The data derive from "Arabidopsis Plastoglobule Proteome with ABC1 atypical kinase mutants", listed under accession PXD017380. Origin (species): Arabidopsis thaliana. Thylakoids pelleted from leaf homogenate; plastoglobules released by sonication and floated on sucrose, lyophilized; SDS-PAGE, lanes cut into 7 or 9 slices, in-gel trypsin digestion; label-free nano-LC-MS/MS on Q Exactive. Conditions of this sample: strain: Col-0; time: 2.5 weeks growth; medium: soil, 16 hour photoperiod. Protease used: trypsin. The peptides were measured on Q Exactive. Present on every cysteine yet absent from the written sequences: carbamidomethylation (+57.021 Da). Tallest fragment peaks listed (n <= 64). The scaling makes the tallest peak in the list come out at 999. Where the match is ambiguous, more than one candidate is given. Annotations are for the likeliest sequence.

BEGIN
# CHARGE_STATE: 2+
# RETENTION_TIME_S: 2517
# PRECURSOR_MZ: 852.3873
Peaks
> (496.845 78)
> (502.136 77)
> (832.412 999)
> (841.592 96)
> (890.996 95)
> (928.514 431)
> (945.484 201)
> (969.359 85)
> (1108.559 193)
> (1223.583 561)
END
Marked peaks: y6 (832.41), y9 (1223.58), y7 (945.48), y8 (1108.56)
Suggested sequence: TDTYDYLPYFYSR
Probability correct: 0.90
Molecular formula: C81H106N16O25
Monoisotopic mass: 1702.7515 Da
Bonds covered: 4 of 12
Measured neutral mass: 1702.760 Da
Cleavage: one end was not made by the enzyme